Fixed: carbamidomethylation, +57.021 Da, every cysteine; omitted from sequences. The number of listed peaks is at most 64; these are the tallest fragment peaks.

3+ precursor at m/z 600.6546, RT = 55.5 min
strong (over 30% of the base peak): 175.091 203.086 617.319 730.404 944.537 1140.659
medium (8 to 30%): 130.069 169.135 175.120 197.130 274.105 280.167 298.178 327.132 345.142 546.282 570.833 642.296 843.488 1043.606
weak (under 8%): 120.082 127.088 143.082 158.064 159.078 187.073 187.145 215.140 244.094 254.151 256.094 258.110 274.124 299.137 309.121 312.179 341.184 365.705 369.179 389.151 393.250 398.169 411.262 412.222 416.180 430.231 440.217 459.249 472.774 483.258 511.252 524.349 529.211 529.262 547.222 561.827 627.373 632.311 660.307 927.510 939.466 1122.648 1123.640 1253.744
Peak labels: 175.120 [y(1) +R], 312.179 [y(2) +H], 459.249 [y(3) +F], 546.282 [y(4) +S], 617.319 [y(5) +A], 730.404 [y(6) +I], 365.705 [y(6)++], 843.488 [y(7) +L], 944.537 [y(8) +T], 472.774 [y(8)++], 1043.606 [y(9) +V], 1140.659 [y(10) +P], 570.833 [y(10)++], 1253.744 [y(11) +I], 627.373 [y(11)++], 203.086 [b(2) +MA], 274.124 [b(3) +A], 389.151 [b(4) +D], 547.222 [b(6) +GT], 660.307 [b(7) +I], 927.510 [y(8)-NH3], 1122.648 [y(10)-H2O], 1123.640 [y(10)-NH3], 561.827 [y(10)-H2O++], 529.211 [b(6)-H2O], 642.296 [b(7)-H2O], 939.466 [b(10)-H2O], 175.091 [a(2)], 632.311 [a(7)], 143.082 [internal AA], 159.078 [internal GT], 169.135 [internal PV-CO], 187.073 [internal AD], 187.145 [internal TI-CO], 197.130 [internal PV], 215.140 [internal TI], 244.094 [internal ADG], 256.094 [internal DGT-H2O], 258.110 [internal AAD], 274.105 [internal DGT], 280.167 [internal PVT-H2O], 298.178 [internal PVT], 345.142 [internal ADGT], 411.262 [internal TIPV], 524.349 [internal PVTLI], 120.082 [immonium F]
Top hit: MAADGTIPVTLIASFHR
Confidence: confident
Calculated monoisotopic mass: 1798.9400 Da
Explained intensity: 85%
Cleavages seen: 14 of 16
Stretches of unproven order: M1-A2, G5-T6

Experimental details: The sample material stems from Trichoplusia ni. Experimental condition: strain: High Five cells; material: purified recombinant human UBR4/KCMF1/CALM1 complex with copurified insect proteins; extract: HisTrap affinity and size-exclusion purification. Proteins were proteolysed with trypsin. Acquisition: HCD on Orbitrap Exploris 480.